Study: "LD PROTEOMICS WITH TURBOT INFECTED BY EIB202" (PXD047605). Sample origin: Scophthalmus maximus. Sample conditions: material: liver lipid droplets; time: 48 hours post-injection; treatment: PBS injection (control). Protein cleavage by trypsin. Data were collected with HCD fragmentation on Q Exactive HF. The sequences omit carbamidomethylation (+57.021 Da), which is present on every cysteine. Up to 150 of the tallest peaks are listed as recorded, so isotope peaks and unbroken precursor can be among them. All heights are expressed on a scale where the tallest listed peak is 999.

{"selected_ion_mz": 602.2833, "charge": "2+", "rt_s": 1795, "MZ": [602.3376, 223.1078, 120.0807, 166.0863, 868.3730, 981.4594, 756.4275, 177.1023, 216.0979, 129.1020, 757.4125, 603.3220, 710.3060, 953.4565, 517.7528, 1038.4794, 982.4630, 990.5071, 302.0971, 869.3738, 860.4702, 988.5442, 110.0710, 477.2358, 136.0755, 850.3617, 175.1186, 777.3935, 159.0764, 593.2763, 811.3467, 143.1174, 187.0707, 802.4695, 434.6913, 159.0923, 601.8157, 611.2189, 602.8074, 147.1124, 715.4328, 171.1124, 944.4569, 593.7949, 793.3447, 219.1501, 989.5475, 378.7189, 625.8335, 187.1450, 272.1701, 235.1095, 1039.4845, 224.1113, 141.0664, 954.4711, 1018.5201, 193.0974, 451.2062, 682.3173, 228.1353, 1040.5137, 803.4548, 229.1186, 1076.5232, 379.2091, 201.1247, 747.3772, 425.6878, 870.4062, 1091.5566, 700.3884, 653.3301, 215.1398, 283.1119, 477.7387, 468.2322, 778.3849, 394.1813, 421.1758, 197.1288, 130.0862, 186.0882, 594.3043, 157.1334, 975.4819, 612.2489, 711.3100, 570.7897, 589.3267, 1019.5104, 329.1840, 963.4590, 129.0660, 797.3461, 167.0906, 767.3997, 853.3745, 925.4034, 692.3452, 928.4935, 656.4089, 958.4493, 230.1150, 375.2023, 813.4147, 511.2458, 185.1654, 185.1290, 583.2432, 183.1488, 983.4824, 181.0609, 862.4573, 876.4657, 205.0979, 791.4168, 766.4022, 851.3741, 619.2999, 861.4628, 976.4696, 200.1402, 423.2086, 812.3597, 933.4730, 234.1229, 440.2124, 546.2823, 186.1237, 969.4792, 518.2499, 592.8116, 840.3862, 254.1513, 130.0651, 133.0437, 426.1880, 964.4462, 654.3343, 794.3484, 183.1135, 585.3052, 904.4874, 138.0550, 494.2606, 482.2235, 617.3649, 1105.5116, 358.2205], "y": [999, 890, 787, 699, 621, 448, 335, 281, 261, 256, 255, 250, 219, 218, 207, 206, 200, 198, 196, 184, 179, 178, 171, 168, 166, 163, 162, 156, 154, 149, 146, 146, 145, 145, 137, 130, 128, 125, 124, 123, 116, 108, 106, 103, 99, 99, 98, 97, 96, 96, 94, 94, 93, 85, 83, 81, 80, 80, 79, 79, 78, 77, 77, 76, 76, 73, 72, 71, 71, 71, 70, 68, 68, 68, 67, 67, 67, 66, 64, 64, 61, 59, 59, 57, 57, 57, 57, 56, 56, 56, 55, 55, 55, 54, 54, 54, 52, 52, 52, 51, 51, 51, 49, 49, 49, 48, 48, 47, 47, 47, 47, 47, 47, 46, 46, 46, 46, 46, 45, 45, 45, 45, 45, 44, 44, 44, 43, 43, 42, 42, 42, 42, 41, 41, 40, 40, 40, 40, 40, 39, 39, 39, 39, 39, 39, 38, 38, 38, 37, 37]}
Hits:
1) AGQGHCVTGLGF | 0.99
Error: +1.5 ppm
Share of listed intensity explained: 36%
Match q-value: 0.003
Observed mass: 1202.552 Da
Order not fixed by the main ion series: A1-G2, Q3-H5, C6-V7
Assignments: 110.0710: immonium H | 120.0807: immonium F | 129.0660: b2 | 133.0437: immonium C(cam) | 166.0863: y1 | 167.0906: y1 13C | 205.0979: y2-18 | 223.1078: y2 | 224.1113: y2 13C | 228.1353: internal GLG | 329.1840: internal TGLG | 375.2023: y4-18 | 423.2086: a5 | 425.6878: b9-18(2+) | 426.1880: b9-18(2+) 13C | 434.6913: b9(2+) | 451.2062: b5 | 482.2235: b10-18(2+) | 494.2606: y5 | 593.2763: precursor-18(2+) | 710.3060: b7 | 711.3100: b7 13C | 793.3447: b8-18 | 794.3484: b8-18 13C | 811.3467: b8 | 850.3617: b9-18 | 868.3730: b9 | 869.3738: b9 13C | 953.4565: a10 | 981.4594: b10 | 982.4630: b10 13C | 1038.4794: b11 | 1039.4845: b11 13C